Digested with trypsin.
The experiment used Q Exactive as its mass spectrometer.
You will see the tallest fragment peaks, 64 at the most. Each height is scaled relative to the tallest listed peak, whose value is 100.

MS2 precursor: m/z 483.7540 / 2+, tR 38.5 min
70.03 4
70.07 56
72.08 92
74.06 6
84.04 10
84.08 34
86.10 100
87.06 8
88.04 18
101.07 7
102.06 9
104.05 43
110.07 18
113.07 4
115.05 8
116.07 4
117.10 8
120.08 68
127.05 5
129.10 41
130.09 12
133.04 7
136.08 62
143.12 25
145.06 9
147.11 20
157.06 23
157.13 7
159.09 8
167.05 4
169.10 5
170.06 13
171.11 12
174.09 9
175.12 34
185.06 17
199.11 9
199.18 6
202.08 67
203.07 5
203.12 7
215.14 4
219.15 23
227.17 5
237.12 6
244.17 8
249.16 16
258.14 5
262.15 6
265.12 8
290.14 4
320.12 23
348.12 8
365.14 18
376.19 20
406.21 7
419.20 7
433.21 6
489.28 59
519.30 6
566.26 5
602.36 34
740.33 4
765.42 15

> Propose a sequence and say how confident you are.
SNYLLNSR 99%

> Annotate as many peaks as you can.
86.10 Imm-L/I | 87.06 Imm-N | 136.08 Imm-Y | 174.09 a2+ | 175.12 y1+ | 185.06 b2-NH3+ | 202.08 b2+ | 262.15 y2+ | 348.12 b3-NH3+ | 365.14 b3+ | 376.19 y3+ | 489.28 y4+ | 602.36 y5+ | 765.42 y6+

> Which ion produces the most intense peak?
It is Imm-L/I at m/z 86.10: the immonium ion of leucine or isoleucine.

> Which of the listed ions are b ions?
b2 and b3.